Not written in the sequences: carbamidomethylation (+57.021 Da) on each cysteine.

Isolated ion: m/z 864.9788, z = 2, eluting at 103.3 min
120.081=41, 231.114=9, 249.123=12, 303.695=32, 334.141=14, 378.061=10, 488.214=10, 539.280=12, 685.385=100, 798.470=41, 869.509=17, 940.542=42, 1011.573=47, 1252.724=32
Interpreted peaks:
| m/z | ion |
|---|---|
| 120.08 | F immonium |
| 231.11 | internal-TF-H2O |
| 249.12 | internal-TF |
| 334.14 | internal-FEG |
| 539.28 | internal-PENVV |
| 685.39 | y6 |
| 798.47 | y7 |
| 869.51 | y8 |
| 940.54 | y9 |
| 1011.57 | y10 |
| 1252.72 | y13 |
Rank 1: VTFEGALAAALPENVVK
Confidence: fairly confident, 90%
Modified residues: none
Theoretical neutral mass: 1727.9458 Da
Cleavages seen: 6 of 16
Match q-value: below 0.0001

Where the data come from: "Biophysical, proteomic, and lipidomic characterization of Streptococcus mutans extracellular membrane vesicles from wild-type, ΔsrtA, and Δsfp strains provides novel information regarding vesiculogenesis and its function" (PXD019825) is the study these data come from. The analysed material came from Streptococcus mutans serotype C. Sample details: material: cytoplasmic membrane; medium: Terleckyj defined medium; genotype: sfp deletion. Cleavage enzyme: trypsin. What were the spectra measured on? Q Exactive HF.